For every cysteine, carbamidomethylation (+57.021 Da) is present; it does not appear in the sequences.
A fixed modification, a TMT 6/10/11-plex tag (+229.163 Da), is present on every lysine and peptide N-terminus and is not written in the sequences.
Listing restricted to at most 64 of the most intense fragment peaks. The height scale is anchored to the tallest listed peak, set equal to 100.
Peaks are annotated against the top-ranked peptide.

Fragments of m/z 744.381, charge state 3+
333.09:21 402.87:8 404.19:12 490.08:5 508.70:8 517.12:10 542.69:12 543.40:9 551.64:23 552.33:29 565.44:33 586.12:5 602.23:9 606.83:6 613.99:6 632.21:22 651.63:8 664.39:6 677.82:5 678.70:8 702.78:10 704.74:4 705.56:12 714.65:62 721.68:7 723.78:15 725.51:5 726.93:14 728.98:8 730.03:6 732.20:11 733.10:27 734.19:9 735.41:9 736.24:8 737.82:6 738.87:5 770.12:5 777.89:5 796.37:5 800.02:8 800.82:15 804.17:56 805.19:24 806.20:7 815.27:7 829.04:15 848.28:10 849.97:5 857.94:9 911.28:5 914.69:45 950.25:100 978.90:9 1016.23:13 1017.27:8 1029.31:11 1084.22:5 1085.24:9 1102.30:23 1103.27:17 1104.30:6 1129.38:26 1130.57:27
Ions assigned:
m/z 333.09: y3
m/z 404.19: y4
m/z 517.12: y5
m/z 632.21: y6
m/z 1102.30: y10
m/z 551.64: y10 2+
m/z 714.65: y13 2+
m/z 815.27: y15 2+
m/z 602.23: b4
m/z 733.10: b5
m/z 804.17: b6
m/z 1016.23: b8
m/z 1129.38: b9
m/z 565.44: b9 2+
m/z 857.94: b14 2+
m/z 914.69: b15 2+
m/z 950.25: b16 2+
m/z 1029.31: b18 2+
m/z 542.69: y10-H2O 2+
m/z 734.19: b5 13C
m/z 805.19: b6 13C
m/z 1017.27: b8 13C
m/z 1103.27: y10 13C
Likeliest peptide: N[+0.9840]GTVMAPDLPEMLDLAGTR
Match probability: 95%
Mods: deamidation on N1
Chemical formula: C92[13C]4H160N23[15N]O32S2
Matched intensity: 62%
Bonds covered: 10 of 18
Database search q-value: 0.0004
Source protein: Microtubule-associated protein 2 (Map2, P20357)
Location: 800-818
Species: Mus musculus
Observed mass: 2230.121 Da

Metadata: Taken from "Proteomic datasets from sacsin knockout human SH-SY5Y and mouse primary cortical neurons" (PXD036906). Species of origin: Mus musculus. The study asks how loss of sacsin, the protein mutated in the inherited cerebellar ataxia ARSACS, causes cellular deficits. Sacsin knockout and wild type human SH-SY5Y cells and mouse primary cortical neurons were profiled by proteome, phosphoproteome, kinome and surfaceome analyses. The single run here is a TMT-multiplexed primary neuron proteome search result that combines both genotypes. enzyme=trypsin. Fragmentation type: CID. Low-resolution MS/MS; allow 0.5 m/z on fragment masses.